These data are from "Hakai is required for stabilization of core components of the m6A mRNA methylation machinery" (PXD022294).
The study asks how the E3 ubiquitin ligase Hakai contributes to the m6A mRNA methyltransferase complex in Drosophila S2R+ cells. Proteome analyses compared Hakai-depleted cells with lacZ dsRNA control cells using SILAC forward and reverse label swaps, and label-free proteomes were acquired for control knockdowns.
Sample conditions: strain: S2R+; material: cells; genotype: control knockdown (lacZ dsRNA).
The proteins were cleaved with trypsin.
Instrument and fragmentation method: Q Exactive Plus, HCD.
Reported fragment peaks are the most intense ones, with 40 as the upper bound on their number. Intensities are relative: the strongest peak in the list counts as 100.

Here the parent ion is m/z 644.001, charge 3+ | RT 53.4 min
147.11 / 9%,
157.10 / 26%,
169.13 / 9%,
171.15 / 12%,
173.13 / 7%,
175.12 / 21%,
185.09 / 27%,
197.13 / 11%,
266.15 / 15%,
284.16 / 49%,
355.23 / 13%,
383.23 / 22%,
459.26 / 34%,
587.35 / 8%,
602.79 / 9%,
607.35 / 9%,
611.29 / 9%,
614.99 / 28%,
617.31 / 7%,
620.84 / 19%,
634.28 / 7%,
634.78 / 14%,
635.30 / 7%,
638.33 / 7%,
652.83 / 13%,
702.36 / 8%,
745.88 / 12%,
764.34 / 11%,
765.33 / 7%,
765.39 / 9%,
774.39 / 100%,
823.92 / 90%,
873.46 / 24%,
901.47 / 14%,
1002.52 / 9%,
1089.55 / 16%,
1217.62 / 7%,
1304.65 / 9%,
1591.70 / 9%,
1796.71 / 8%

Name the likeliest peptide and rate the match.
- SPVVGSVSQSTEANKPSQK, probability 0.99

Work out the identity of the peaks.
y15++: 774.39
y16++: 823.92
b3: 284.16
y4: 459.26
y18+++: 614.99
b2: 185.09
a2: 157.10
y17++: 873.46
b4: 383.23
y10: 1089.55
b3-H2O: 266.15
y8: 901.47
y12++: 652.83
a4: 355.23
y14++: 745.88
int. PV: 197.13
y1: 147.11
y9: 1002.52
y15-H2O++: 765.39
int. PV-CO: 169.13
y12: 1304.65
y13++: 702.36
y5: 587.35
parent-NH3+++: 638.33
y11: 1217.62